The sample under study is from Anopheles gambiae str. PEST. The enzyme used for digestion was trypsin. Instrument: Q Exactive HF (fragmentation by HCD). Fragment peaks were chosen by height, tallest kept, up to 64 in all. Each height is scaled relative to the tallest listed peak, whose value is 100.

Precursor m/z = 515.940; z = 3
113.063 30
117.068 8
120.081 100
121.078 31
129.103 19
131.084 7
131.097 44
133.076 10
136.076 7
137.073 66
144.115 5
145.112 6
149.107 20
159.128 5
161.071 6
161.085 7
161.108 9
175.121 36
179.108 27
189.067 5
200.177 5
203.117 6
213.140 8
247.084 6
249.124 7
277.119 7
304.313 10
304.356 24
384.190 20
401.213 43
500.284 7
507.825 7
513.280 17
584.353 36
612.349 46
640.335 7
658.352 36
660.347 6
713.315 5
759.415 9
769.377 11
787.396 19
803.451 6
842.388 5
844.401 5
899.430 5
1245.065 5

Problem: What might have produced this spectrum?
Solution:
- ARDLGVFEGTVPER, 99%

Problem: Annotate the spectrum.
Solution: y1 175.121 | y3 401.213 | y4 500.284 | y6 658.352 | y7 787.396 | b5 513.280 | b6 612.349 | b7 759.415 | y3-NH3 384.190 | y6-H2O 640.335 | y7-H2O 769.377 | a6 584.353 | int(FE-CO) 249.124 | int(FE) 277.119 | F immonium 120.081

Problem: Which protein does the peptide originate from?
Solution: AGAP003340-PA (5667483, A7UTC3), residues 46 to 59.

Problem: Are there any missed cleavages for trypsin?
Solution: After R2; 1 in total.

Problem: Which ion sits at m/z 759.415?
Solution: m/z 759.415 is labelled b7, which refers to the first 7 residues (ARDLGVF), charge 1+.

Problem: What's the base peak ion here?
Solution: m/z 120.081 is assigned as F immonium, that is, the immonium ion of phenylalanine.